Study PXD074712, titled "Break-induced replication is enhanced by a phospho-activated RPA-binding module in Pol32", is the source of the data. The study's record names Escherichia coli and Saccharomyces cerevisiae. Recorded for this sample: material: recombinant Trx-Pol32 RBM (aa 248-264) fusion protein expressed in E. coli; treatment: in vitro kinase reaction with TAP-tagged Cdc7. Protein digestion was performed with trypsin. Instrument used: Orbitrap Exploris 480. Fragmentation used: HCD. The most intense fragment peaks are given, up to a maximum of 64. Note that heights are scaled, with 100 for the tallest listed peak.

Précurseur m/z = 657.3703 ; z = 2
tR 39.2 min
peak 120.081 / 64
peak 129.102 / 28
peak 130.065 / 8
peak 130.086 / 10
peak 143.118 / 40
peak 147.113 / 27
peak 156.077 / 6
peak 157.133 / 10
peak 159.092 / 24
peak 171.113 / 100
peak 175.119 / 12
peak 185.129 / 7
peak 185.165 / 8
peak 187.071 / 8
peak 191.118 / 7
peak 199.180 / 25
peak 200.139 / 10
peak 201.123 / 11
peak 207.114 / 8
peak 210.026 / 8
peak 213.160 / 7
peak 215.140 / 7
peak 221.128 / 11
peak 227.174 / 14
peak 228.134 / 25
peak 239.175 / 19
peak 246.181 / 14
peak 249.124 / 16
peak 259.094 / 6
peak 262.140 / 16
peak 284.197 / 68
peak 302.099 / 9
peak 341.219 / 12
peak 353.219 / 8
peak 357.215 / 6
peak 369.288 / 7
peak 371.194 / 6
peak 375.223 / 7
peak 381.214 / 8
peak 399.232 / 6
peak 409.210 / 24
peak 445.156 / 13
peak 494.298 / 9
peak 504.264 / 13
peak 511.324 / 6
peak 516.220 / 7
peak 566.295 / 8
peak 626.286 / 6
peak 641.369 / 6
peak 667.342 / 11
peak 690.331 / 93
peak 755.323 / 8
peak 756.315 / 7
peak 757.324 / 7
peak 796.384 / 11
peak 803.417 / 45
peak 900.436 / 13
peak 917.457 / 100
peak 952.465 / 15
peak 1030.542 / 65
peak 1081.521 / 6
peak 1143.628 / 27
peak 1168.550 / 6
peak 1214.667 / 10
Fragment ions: [(147.113, "y1"), (246.181, "y2"), (375.223, "y3"), (504.264, "y4"), (690.331, "y6"), (803.417, "y7"), (917.457, "y8"), (1030.542, "y9"), (1143.628, "y10"), (1214.667, "y11"), (171.113, "b2"), (284.197, "b3"), (511.324, "b5"), (129.102, "y1-H2O"), (130.086, "y1-NH3"), (357.215, "y3-H2O"), (900.436, "y8-NH3"), (494.298, "b5-NH3"), (143.118, "a2"), (157.133, "int AL-CO"), (185.129, "int AL"), (187.071, "int GE"), (199.180, "int LL-CO"), (200.139, "int LN-CO"), (227.174, "int LL"), (228.134, "int LN"), (259.094, "int EE"), (341.219, "int LLN"), (445.156, "int GEEE")]
Interpretation: VALLNIGEEEVK [very high]
Modifications: none; Calculated mass: 1312.7238 Da; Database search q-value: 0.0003; Taxon: Escherichia coli; Precursor neutral mass: 1312.726 Da; Order taken from the database: G7-E8